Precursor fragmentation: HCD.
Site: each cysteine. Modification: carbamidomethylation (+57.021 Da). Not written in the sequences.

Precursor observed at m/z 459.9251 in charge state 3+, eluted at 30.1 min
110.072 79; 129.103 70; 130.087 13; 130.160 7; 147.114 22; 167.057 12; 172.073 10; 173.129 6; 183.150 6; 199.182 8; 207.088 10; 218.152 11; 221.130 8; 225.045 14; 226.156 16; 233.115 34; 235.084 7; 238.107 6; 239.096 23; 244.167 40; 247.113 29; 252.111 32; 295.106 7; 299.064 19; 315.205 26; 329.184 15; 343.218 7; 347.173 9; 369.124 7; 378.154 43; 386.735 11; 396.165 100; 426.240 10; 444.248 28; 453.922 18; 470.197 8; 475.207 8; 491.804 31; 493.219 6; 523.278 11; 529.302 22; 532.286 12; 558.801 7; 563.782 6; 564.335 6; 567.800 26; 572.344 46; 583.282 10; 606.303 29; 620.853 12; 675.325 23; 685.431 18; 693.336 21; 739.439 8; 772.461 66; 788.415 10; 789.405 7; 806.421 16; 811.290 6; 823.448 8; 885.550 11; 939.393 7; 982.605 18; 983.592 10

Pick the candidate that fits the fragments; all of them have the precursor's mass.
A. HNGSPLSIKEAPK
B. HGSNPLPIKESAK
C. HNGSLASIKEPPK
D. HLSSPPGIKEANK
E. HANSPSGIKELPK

A fits best.

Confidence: 99%
Peak annotations: 147.114 -> y1; 244.167 -> y2; 315.205 -> y3; 444.248 -> y4; 572.344 -> y5; 685.431 -> y6; 343.218 -> y6++; 772.461 -> y7; 386.735 -> y7++; 885.550 -> y8; 982.605 -> y9; 491.804 -> y9++; 620.853 -> y12++; 252.111 -> b2; 396.165 -> b4; 493.219 -> b5; 247.113 -> b5++; 606.303 -> b6; 693.336 -> b7; 347.173 -> b7++; 806.421 -> b8; 532.286 -> b10++; 567.800 -> b11++; 129.103 -> y1-H2O; 130.087 -> y1-NH3; 226.156 -> y2-H2O; 426.240 -> y4-H2O; 235.084 -> b2-NH3; 378.154 -> b4-H2O; 475.207 -> b5-H2O; 238.107 -> b5-H2O++; 675.325 -> b7-H2O; 788.415 -> b8-H2O; 523.278 -> b10-H2O++; 558.801 -> b11-H2O++; 453.922 -> p-H2O+++; 172.073 -> int(NG); 329.184 -> int(KEA); 110.072 -> Imm-H